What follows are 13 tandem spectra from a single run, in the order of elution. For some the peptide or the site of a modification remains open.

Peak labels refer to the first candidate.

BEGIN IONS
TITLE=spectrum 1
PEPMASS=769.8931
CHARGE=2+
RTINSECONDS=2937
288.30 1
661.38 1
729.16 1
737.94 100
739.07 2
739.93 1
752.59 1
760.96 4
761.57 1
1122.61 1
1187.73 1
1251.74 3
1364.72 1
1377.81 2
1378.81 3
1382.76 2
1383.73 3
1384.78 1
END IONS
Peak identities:
288.30 y2
1122.61 b8
1251.74 b9
1364.72 b10
760.96 prec-H2O^2+
What it could be:
1) [+304.2071]-GLGEM[+15.9949]NAEELR | 90%
Precursor mass error: -0.9 ppm
Stretches of unproven order: G1-E8

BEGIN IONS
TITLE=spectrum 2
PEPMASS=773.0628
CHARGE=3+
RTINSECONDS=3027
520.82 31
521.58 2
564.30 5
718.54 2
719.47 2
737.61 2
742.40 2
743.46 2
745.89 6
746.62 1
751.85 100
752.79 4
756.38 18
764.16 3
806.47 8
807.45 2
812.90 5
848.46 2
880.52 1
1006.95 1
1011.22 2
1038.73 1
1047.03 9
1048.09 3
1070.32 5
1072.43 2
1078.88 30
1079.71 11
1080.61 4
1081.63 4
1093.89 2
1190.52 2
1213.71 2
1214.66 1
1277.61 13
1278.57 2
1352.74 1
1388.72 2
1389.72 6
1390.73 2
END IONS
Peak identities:
806.47 y7
1190.52 y11
1277.61 y12
737.61 b1
520.82 b4^2+
564.30 b5^2+
756.38 b9^2+
812.90 b10^2+
848.46 b11^2+
1072.43 b15^2+
807.45 y7 isotope
1278.57 y12 isotope
What it could be:
1) [+304.2071]-K[+304.2071]GMDSPTADIANM[+15.9949]GER | 99%
Precursor mass error: -1.4 ppm
Stretches of unproven order: G2-D4, P6-D9, N12-E15

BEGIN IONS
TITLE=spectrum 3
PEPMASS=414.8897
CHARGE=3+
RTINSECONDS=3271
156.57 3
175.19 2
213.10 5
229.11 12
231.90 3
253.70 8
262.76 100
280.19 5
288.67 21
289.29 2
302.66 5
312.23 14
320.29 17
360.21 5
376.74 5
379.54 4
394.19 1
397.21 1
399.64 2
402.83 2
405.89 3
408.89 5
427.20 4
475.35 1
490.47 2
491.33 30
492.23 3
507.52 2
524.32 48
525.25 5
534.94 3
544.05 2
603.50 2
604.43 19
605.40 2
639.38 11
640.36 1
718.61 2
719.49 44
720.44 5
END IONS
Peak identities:
175.19 y1
312.23 y2
427.20 y3
524.32 y4
262.76 y4^2+
639.38 y5
320.29 y5^2+
376.74 y6^2+
491.33 b1
604.43 b2
719.49 b3
534.94 b6^2+
253.70 y4-H2O^2+
492.23 b1 isotope
525.25 y4 isotope
605.40 b2 isotope
640.36 y5 isotope
720.44 b3 isotope
What it could be:
1) [+304.2071]-WLDPDHR | 99%
Precursor mass error: -0.4 ppm
Stretches of unproven order: none

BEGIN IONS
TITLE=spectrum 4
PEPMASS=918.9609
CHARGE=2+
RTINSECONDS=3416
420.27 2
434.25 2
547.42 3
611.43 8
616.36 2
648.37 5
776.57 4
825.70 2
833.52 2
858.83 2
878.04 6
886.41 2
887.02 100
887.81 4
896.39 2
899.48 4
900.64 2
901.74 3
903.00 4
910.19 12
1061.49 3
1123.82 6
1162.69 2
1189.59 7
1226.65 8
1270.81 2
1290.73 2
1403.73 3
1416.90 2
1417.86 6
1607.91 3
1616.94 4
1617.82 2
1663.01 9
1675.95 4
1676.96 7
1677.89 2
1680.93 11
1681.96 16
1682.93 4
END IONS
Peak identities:
611.43 y2
1061.49 y6
1189.59 y8
1290.73 y9
1403.73 y10
434.25 b1
547.42 b2
648.37 b3
776.57 b5
833.52 b6
1226.65 b9
910.19 prec-H2O^2+
What it could be:
1) [+304.2071]-ELTGAGM[+15.9949]MDC[+57.0215]K[+304.2071] | 55%
2) [+304.2071]-ELTGAGMM[+15.9949]DC[+57.0215]K[+304.2071] | 40%
Positional isomers that this scan does not fully resolve.

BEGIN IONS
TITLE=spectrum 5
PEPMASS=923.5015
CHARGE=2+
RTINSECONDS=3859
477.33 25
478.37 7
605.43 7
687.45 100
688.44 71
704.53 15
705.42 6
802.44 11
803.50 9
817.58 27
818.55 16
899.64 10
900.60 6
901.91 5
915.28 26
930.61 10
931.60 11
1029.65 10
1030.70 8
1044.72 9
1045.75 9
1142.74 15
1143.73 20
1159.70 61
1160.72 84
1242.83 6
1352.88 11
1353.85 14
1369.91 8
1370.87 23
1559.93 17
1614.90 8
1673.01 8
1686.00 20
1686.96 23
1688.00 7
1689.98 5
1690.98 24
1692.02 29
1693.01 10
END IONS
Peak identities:
687.45 y6
802.44 y7
1029.65 y9
1142.74 y10
1369.91 y12
477.33 b2
605.43 b3
704.53 b4
817.58 b5
930.61 b6
1044.72 b7
1159.70 b8
1352.88 y12-NH3
478.37 b2 isotope
705.42 b4 isotope
818.55 b5 isotope
What it could be:
1) [+304.2071]-GDQVLINDGNVELR | 99%
Precursor mass error: -1.8 ppm
Stretches of unproven order: G1-D2, G9-R14

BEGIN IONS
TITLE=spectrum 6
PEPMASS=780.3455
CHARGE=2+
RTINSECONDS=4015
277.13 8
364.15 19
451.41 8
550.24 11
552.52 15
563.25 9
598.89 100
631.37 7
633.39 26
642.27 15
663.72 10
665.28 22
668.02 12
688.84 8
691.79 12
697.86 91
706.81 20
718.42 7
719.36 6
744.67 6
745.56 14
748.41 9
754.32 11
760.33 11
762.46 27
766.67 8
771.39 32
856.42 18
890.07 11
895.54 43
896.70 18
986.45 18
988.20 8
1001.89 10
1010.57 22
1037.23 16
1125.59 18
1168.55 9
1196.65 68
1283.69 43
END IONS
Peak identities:
277.13 y2
550.24 y5
665.28 y6
1168.55 y10
895.54 b5
1010.57 b6
1283.69 b9
760.33 y7-H2O
771.39 prec-H2O^2+
896.70 b5 isotope
What it could be:
1) [+304.2071]-SM[+15.9949]GWLDESGEE | 80%
2) [+304.2071]-SM[+15.9949]GWLDEGSEE | 5%
These differ by one swap of neighbours.

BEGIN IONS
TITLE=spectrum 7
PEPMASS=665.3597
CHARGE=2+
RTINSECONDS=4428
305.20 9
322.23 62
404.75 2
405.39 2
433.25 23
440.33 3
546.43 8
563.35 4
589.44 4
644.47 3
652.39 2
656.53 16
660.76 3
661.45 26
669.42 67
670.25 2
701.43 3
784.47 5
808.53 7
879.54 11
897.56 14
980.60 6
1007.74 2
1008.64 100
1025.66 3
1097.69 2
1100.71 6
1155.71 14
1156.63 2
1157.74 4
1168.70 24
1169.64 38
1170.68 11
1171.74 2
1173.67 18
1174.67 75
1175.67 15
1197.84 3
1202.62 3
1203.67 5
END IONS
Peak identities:
322.23 y2
669.42 y5
784.47 y6
897.56 y7
546.43 b2
661.45 b3
808.53 b4
879.54 b5
1008.64 b6
1155.71 b7
305.20 y2-NH3
652.39 y5-NH3
644.47 b3-NH3
405.39 a1
980.60 a6
433.25 b1 or y3-H2O
656.53 prec-H2O^2+
670.25 y5 isotope
1156.63 b7 isotope
What it could be:
1) [+304.2071]-QLDFAEFR | 99%
Precursor mass error: -0.1 ppm
Stretches of unproven order: none

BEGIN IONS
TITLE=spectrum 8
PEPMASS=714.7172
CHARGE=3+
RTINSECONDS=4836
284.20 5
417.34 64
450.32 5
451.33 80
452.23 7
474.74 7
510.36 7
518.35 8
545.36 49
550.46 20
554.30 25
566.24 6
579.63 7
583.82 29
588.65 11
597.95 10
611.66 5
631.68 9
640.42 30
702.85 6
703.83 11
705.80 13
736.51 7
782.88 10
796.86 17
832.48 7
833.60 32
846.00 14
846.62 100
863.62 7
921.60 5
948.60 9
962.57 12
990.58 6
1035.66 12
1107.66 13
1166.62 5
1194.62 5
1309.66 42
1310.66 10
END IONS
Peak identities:
451.33 y1
550.46 y2
736.51 y3
833.60 y4
417.34 y4^2+
948.60 y5
474.74 y5^2+
1035.66 y6
518.35 y6^2+
611.66 y8^2+
921.60 b5
1107.66 b7
554.30 b7^2+
1194.62 b8
597.95 b8^2+
1309.66 b9
703.83 b10^2+
846.62 b12^2+
990.58 b6-H2O
545.36 b7-H2O^2+
452.23 y1 isotope
1310.66 b9 isotope
What it could be:
1) [+304.2071]-VEC[+57.0215]LDSVSDPWVK[+304.2071] | 99%
Precursor mass error: -1.2 ppm
Stretches of unproven order: V1-D5, S6-V7

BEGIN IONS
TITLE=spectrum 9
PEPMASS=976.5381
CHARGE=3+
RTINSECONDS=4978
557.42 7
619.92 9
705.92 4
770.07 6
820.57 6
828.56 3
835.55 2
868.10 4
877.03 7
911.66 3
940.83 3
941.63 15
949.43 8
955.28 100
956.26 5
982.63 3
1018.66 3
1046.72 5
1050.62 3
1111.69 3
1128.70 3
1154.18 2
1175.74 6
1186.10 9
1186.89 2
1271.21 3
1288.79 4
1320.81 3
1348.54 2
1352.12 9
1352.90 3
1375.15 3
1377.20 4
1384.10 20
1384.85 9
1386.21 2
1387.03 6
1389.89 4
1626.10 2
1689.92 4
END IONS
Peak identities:
557.42 y5
828.56 y8
1046.72 y10
1288.79 y12
1389.89 y13
1689.92 y16
619.92 b6^2+
705.92 b8^2+
770.07 b9^2+
820.57 b10^2+
877.03 b11^2+
941.63 b12^2+
1050.62 b14^2+
1128.70 b16^2+
1186.10 b17^2+
1271.21 b19^2+
1320.81 b20^2+
868.10 b11-H2O^2+
What it could be:
1) [+304.2071]-GESLK[+304.2071]DTAQTLEAM[+15.9949]GVDAVVIR | 99%
Precursor mass error: -0.2 ppm
Stretches of unproven order: G1-D6, T7-A8, A13-M14, G15-V16, A18-V19, I21-R22

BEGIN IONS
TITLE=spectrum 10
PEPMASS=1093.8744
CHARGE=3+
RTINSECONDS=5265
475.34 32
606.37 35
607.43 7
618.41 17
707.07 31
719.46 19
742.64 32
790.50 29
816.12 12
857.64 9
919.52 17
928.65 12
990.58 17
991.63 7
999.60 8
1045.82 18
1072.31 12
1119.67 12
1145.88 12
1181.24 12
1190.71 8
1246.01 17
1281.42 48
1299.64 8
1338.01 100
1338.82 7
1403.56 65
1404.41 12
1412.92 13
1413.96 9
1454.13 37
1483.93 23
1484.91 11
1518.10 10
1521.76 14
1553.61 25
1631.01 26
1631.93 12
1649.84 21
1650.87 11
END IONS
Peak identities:
475.34 y4
606.37 y5
719.46 y6
790.50 y7
919.52 y8
990.58 y9
1119.67 y10
1190.71 y11
1521.76 y14
1649.84 y16
618.41 b3
857.64 b6
928.65 b7
999.60 b8
1299.64 b11
1412.92 b12
707.07 b12^2+
1483.93 b13
742.64 b13^2+
1631.01 b14
816.12 b14^2+
1045.82 b19^2+
1145.88 b21^2+
1181.24 b22^2+
1246.01 b23^2+
1281.42 b24^2+
1338.01 b25^2+
1403.56 b26^2+
1454.13 b27^2+
1518.10 b28^2+
1553.61 b29^2+
1072.31 b20-H2O^2+
607.43 y5 isotope
991.63 y9 isotope
1413.96 b12 isotope
1484.91 b13 isotope
1631.93 b14 isotope
1650.87 y16 isotope
What it could be:
1) [+304.2071]-ELAPAAAADGQLAFGADDTAEAEALMTQAR | 99%
Precursor mass error: -1.1 ppm
Stretches of unproven order: E1-A3, P4-A6, D9-Q11, G15-A16, D17-T19

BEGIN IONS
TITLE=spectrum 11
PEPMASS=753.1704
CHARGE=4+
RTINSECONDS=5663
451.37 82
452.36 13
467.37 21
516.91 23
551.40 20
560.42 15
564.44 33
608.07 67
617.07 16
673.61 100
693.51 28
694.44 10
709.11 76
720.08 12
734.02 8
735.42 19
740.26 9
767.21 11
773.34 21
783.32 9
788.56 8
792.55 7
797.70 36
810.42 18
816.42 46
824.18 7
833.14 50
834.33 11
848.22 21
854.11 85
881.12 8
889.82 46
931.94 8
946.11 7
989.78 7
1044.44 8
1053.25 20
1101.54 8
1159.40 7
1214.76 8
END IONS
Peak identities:
451.37 y1
564.44 y2
693.51 y3
792.55 y4
740.26 y11^2+
797.70 y12^2+
833.14 y13^2+
889.82 y14^2+
946.11 y15^2+
989.78 y16^2+
467.37 b7^2+
516.91 b8^2+
560.42 b9^2+
673.61 b11^2+
709.11 b12^2+
931.94 b16^2+
1053.25 b19^2+
1159.40 b21^2+
788.56 y12-H2O^2+
816.42 b6-H2O
1101.54 b9-H2O
735.42 a5
452.36 y1 isotope
694.44 y3 isotope
What it could be:
1) [+304.2071]-SAENGAVVSLIADDNTSGVLVELK[+304.2071] | 45%
2) [+304.2071]-SAENGAVVSLIADDNTSGVIVELK[+304.2071] | 45%
The sequence fits with Ile and with Leu.

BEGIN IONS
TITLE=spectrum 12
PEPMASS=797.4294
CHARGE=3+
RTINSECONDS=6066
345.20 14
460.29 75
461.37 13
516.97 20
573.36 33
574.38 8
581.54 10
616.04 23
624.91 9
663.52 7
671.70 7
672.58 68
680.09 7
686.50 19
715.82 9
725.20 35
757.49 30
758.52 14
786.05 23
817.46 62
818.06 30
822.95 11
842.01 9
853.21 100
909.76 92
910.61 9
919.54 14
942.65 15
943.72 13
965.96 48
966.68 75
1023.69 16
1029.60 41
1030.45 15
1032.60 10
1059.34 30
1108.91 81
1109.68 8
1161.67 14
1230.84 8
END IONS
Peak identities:
345.20 y3
460.29 y4
573.36 y5
686.50 y6
757.49 y7
942.65 y9
1029.60 y10
680.09 y13^2+
786.05 y15^2+
919.54 b6
1032.60 b7
516.97 b7^2+
1161.67 b8
581.54 b8^2+
624.91 b9^2+
725.20 b11^2+
817.46 b13^2+
853.21 b14^2+
909.76 b15^2+
965.96 b16^2+
1023.69 b17^2+
1059.34 b18^2+
1108.91 b19^2+
672.58 b10-H2O^2+
715.82 b11-H2O^2+
574.38 y5 isotope
758.52 y7 isotope
1030.45 y10 isotope
What it could be:
1) [+304.2071]-SPEDSVLESLSNAALLDAVR | 99%
Precursor mass error: +0.1 ppm
Stretches of unproven order: S1-S5, N12-A13

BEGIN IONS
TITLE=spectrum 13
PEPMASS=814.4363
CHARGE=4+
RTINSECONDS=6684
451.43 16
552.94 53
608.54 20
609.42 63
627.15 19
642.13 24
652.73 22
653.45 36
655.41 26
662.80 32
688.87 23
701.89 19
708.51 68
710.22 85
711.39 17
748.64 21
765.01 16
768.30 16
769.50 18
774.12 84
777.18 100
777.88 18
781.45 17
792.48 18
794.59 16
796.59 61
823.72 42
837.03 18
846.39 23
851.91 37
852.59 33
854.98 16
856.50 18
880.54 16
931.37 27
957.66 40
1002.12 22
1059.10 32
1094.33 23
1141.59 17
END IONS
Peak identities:
451.43 y1
653.45 y3
710.22 y4
781.45 y5
627.15 y10^2+
748.64 y13^2+
777.18 y14^2+
854.98 y16^2+
851.91 b13^2+
880.54 b14^2+
931.37 b15^2+
1002.12 b17^2+
1094.33 b19^2+
957.66 b16-H2O^2+ or b6-H2O
711.39 y4 isotope
What it could be:
1) [+304.2071]-QAEITQEISEIVGGTAALADATAGSDK[+304.2071] | 90%
Precursor mass error: -0.4 ppm
Stretches of unproven order: Q1-I11, V12-G13, L18-A19, D20-T22, S25-D26

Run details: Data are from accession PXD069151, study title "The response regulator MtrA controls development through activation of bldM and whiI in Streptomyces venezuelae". Source species: Streptomyces venezuelae. The study asks how the response regulator MtrA controls development in Streptomyces venezuelae, whose deletion mutant is bald on R2YE but sporulates on MYM agar. Wild-type and mtrA deletion strains were grown on MYM or R2YE (without glucose) agar and compared by TMT-multiplexed proteomics. Mycelium from 5-day agar colonies lysed (SDS, French press, boiling), methanol/chloroform precipitated, trypsin digested, TMT16plex (12 channels) labelled, pooled, high-pH reversed-phase fractionated, analysed on Orbitrap Eclipse with RTS. The sample: strain: NRRL B-65442; material: mycelium from agar colonies; time: 5 days; mixed channels: wild type and mtrA deletion, each on MYM agar and R2YE agar; genome: NZ_CP018074.1. Cleavage enzyme: trypsin. MS2 spectra: CID, acquired on Orbitrap Eclipse. Fragment tolerance: 0.5 m/z.